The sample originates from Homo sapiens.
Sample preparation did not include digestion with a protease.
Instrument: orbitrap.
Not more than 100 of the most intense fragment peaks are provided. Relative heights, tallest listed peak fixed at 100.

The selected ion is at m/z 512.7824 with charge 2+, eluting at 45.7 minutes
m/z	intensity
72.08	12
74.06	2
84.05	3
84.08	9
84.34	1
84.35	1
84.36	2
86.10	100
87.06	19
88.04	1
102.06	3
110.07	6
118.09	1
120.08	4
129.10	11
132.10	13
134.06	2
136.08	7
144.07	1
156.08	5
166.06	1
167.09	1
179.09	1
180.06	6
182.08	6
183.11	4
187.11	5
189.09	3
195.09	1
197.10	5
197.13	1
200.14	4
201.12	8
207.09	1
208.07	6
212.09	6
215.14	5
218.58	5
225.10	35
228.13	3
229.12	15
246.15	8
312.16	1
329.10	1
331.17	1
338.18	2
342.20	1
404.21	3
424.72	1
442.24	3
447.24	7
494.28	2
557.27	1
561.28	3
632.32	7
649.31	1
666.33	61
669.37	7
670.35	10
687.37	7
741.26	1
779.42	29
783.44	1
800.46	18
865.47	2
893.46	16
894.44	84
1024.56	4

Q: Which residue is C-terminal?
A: Leucine or isoleucine, symbol L/I.

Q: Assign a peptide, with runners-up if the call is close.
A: SHIRGDINI
Estimated probability: 99%
Alternative assignments: nothing close

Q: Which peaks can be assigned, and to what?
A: 132.10 y1, 246.15 y2, 800.46 y7, 225.10 b2, 338.18 b3, 494.28 b4, 666.33 b6, 779.42 b7, 893.46 b8, 447.24 b8^2, 228.13 y2-H2O, 229.12 y2-NH3, 342.20 y3-NH3, 669.37 y6-H2O, 670.35 y6-NH3, 783.44 y7-NH3, 207.09 b2-H2O, 649.31 b6-NH3, 197.10 a2, 865.47 a8, 1024.56 precursor, 442.24 internal-IRGD, 86.10 imm(L/I), 87.06 imm(N), 88.04 imm(D), 110.07 imm(H)

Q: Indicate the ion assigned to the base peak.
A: At m/z 86.10 the ion is imm(L/I), which denotes the immonium ion of leucine or isoleucine.